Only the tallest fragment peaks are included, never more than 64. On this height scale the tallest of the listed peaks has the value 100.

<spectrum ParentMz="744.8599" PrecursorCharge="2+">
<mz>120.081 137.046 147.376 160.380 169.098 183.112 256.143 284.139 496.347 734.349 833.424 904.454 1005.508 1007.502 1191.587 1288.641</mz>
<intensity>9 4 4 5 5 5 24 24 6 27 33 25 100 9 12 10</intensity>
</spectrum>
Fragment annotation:
1005.508: y9
833.424: y7
734.349: y6
904.454: y8
284.139: int(PW)
256.143: int(PW-CO)
1191.587: y10
1288.641: y11
Peptide: AEPWTAVMADIER
Confidence in the match: confident, 99%
PTMs: none; Monoisotopic mass: 1487.7079 Da; Precursor mass error: -1.8 ppm; Share of listed intensity explained: 84%; Backbone bonds with an ion: 6 of 12; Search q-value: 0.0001

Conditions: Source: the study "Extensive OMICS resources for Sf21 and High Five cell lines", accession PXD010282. Species in the dataset: Spodoptera frugiperda and Trichoplusia ni. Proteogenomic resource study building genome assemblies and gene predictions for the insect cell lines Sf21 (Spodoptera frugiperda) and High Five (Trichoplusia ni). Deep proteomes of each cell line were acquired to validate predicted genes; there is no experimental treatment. Protease for the digest: trypsin. The peak lists were processed by MaxQuant, which moves fragments of known charge to their 1+ m/z.